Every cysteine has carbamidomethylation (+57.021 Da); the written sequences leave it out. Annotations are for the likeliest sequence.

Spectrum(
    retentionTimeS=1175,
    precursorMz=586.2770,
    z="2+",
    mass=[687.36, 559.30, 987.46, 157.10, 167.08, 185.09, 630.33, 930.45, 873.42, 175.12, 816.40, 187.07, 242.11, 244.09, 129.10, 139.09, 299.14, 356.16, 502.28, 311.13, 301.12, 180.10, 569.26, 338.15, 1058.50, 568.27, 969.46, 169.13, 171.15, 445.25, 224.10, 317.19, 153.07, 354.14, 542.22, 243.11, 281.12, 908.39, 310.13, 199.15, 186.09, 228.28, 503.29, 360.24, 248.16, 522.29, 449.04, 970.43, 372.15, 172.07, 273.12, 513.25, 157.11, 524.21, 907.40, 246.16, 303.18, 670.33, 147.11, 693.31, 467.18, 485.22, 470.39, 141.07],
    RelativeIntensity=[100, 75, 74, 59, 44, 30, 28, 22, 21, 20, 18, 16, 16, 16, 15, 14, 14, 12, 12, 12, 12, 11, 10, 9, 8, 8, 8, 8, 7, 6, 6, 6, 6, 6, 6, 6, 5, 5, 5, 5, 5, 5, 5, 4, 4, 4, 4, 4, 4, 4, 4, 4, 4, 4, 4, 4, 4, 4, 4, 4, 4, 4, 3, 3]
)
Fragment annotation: 175.12 y1 +R; 246.16 y2 +A; 317.19 y3 +A; 445.25 y5 +GA; 502.28 y6 +G; 559.30 y7 +G; 630.33 y8 +A; 687.36 y9 +G; 816.40 y10 +E; 873.42 y11 +G; 930.45 y12 +G; 987.46 y13 +G; 1058.50 y14 +A; 185.09 b2 +[Acetyl]-AA; 242.11 b3 +G; 299.14 b4 +G; 356.16 b5 +G; 542.22 b7 +EG; 670.33 y9-NH3; 969.46 y13-H2O; 970.43 y13-NH3; 167.08 b2-H2O; 224.10 b3-H2O; 281.12 b4-H2O; 338.15 b5-H2O; 524.21 b7-H2O; 908.39 b13-H2O; 157.10 a2; 172.07 int. GGG; 187.07 int. GE; 243.11 int. AGGG; 244.09 int. GGE; 301.12 int. GGGE
Peptide call: [Acetyl]-AAGGGEGAGGGAAAR
Conf.: 80%
Lower-ranked matches: something unlisted (20%)

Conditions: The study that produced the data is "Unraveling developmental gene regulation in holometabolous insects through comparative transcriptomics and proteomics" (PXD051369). organism=Bombyx mori. Experimental condition: material: whole animal; time: egg, freshly laid (white); stage: egg. The sample was digested using trypsin. The spectra come from Orbitrap Exploris 480, and fragmentation was by HCD.